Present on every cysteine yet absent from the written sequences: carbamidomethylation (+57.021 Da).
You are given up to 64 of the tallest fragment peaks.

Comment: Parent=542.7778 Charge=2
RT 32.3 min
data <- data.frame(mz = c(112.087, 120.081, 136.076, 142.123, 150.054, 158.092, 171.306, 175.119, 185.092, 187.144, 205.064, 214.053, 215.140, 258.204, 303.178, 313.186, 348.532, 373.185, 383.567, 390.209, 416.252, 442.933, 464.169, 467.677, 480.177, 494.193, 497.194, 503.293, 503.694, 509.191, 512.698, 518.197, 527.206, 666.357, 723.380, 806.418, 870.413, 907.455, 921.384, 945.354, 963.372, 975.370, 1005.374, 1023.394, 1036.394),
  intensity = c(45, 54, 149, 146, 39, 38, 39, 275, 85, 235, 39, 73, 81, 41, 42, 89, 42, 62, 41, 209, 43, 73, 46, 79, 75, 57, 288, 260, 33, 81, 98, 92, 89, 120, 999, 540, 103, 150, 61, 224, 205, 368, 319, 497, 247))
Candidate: ITM(+15.99)GYLSGAR
Chance of being right: 0.99
Competing matches: none close
Modified residues: oxidation on M3
Chemical formula: C46H77N13O15S
Precursor mass error: +2.5 ppm
Intensity explained: 45%
Bonds covered: 7 of 9
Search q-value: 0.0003
Order taken from the database: I1-T2, G8-A9
Peak identities: 723.38 y7; 806.42 y8-64; 175.12 y1; 503.29 y5; 187.14 a2; 390.21 y4; 136.08 imm Y; 666.36 y6; 870.41 y8; 215.14 b2; 373.19 y4-17; 112.09 imm R-17; 303.18 y3; 158.09 y1-17

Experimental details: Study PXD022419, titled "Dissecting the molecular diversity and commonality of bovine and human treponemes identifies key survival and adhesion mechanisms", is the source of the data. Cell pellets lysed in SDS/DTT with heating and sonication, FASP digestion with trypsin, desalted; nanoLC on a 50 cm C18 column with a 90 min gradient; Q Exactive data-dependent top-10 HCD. Conditions of this sample: material: cell pellet. The enzyme used for digestion was trypsin. The spectra were recorded on Q Exactive.